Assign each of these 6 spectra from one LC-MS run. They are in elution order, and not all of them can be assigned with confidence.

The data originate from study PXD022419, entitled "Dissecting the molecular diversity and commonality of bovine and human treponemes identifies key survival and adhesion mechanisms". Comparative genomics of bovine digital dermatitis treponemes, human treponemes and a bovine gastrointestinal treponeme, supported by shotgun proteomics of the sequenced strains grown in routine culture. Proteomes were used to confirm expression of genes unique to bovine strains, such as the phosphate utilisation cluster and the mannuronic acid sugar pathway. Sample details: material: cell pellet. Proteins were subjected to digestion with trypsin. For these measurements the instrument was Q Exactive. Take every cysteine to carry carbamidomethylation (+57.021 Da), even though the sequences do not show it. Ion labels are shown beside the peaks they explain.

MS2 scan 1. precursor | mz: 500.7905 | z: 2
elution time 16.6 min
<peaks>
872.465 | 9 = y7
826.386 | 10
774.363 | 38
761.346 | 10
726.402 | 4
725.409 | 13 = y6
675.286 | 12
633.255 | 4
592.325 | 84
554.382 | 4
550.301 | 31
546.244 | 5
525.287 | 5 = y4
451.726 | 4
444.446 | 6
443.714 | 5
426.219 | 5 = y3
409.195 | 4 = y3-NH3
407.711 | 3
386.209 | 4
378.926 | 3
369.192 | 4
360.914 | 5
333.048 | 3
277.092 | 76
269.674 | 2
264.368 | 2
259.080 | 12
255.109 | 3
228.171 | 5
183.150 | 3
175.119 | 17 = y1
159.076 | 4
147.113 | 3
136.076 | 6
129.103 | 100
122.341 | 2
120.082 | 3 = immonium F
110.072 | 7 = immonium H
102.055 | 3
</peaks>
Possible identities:
1. KFTVVHNR (prob. 0.90)
Formula: C45H73N15O11
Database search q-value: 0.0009
Neutral mass: 999.566 Da

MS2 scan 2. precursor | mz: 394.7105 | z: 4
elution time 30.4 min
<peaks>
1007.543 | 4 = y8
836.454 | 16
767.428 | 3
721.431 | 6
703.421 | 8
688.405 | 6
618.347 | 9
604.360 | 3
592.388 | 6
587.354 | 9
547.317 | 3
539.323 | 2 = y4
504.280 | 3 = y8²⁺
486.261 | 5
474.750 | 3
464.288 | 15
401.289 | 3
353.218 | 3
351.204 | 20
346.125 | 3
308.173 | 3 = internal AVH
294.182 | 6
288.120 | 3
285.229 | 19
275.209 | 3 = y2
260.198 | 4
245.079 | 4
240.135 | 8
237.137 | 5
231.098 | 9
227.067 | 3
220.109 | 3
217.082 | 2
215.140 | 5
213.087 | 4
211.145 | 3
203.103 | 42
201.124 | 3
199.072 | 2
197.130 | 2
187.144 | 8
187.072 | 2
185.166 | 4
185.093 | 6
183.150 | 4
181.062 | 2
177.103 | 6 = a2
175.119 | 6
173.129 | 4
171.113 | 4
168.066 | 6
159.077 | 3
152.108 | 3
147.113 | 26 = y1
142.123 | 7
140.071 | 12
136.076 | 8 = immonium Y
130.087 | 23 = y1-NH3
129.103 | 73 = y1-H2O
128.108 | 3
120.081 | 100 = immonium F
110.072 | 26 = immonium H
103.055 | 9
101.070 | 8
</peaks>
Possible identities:
1. FGGAVHPLEETYKK (prob. 0.90)
Formula: C73H110N18O21
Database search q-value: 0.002
Neutral mass: 1574.813 Da
Probably mixed in: LTEDEKIGFK, charge 3, m/z 393.88; its peaks: 215.140 b2, 294.182 y2, 351.204 y3, 464.288 y4, 721.431 y6, 836.454 y7

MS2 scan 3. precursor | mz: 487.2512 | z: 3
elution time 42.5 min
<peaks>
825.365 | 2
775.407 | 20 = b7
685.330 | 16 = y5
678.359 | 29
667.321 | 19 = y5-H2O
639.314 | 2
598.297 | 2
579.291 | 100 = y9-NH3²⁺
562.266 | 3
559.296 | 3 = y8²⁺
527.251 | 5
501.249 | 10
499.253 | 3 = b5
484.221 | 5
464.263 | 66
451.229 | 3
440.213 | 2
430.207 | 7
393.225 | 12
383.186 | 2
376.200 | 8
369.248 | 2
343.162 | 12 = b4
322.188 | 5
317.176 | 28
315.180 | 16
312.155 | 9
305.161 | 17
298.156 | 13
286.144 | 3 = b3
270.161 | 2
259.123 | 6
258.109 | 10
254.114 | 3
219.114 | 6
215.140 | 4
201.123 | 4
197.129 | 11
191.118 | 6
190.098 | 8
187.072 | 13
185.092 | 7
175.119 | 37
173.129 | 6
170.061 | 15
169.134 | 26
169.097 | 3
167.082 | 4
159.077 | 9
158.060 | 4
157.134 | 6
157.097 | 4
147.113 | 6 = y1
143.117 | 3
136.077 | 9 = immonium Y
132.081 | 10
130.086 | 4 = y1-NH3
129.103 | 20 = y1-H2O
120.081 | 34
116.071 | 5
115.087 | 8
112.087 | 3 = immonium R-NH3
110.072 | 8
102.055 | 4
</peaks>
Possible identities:
1. DGIGRIYM(ox)LYDK (prob. 0.80)
2. something unlisted (prob. 0.20)
Neutral mass: 1458.732 Da

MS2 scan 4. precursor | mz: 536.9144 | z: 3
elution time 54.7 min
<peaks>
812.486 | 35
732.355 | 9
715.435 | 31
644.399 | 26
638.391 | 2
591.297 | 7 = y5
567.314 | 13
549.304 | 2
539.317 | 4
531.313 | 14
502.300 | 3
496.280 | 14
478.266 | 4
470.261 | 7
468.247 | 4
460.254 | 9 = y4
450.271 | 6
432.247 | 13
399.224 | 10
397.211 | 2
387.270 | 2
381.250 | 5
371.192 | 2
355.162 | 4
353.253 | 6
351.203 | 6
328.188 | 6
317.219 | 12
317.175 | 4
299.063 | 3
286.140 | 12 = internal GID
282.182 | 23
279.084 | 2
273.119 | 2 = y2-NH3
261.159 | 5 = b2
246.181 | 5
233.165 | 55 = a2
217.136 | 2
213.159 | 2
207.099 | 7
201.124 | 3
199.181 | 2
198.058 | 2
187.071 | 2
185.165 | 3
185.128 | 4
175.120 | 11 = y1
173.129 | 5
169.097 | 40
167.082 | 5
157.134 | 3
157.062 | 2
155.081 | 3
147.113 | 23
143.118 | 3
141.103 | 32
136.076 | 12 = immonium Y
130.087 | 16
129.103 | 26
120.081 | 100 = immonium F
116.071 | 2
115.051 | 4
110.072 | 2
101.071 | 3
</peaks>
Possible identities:
1. FIMM(ox)YGSTAMGIDR (prob. 0.45)
2. FIM(ox)MYGSTAMGIDR (prob. 0.35)
3. FIMMYGSTAM(ox)GIDR (prob. 0.10)
Neutral mass: 1607.721 Da
Probably mixed in: FIPALVDAVK, charge 2, m/z 536.83; its peaks: 147.113 y1, 246.181 y2, 317.219 y3, 432.247 y4, 531.313 y5, 644.399 y6, 715.435 y7, 812.486 y8

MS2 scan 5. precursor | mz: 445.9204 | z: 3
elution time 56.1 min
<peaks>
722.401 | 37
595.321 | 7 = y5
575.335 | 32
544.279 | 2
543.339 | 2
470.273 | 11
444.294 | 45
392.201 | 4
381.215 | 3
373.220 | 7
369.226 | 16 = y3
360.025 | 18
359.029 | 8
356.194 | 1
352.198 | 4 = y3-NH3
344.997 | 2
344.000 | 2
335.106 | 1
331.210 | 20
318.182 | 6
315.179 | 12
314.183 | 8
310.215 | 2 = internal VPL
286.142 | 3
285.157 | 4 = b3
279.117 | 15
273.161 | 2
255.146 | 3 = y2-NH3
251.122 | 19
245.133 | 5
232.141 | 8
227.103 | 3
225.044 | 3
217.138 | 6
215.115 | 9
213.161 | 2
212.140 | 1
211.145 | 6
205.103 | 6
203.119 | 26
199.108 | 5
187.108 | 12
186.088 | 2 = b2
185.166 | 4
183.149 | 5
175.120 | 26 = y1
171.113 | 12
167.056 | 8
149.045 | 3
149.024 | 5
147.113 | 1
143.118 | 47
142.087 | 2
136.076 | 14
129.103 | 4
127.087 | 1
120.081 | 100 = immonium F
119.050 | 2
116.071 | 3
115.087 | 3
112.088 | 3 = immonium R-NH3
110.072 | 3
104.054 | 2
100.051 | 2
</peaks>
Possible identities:
1. QGVPLVFPEPPR (prob. 0.85)
2. something unlisted (prob. 0.15)
Formula: C63H98N16O16
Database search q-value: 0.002
Neutral mass: 1334.739 Da
Probably mixed in: GIFMIVGR, charge 2, m/z 446.76; its peaks: 171.113 b2, 232.141 y2, 318.182 b3, 331.210 y3, 444.294 y4, 575.335 y5, 722.401 y6

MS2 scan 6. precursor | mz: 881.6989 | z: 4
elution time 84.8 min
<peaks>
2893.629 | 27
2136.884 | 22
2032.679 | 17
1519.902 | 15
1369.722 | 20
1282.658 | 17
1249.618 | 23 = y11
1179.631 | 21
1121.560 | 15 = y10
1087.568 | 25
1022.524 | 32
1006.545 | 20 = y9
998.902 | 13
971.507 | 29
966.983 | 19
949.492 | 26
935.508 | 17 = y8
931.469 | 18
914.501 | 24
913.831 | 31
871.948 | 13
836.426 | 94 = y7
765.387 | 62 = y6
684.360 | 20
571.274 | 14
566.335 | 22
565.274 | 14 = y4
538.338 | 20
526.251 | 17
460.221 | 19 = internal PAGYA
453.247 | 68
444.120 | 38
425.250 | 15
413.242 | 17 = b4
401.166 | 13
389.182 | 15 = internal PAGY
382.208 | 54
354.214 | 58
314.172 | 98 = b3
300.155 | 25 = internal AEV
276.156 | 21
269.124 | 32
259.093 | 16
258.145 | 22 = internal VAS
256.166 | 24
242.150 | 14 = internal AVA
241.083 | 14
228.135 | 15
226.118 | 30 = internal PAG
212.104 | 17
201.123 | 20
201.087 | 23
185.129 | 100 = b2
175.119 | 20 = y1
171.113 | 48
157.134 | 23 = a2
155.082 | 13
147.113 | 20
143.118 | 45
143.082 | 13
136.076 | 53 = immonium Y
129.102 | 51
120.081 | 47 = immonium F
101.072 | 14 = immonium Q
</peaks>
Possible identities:
1. IAEVPAGYAVQMGIFLKDENQQDAVASIFENR (prob. 0.90)
Formula: C156H243N41O50S
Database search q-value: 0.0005
Neutral mass: 3522.766 Da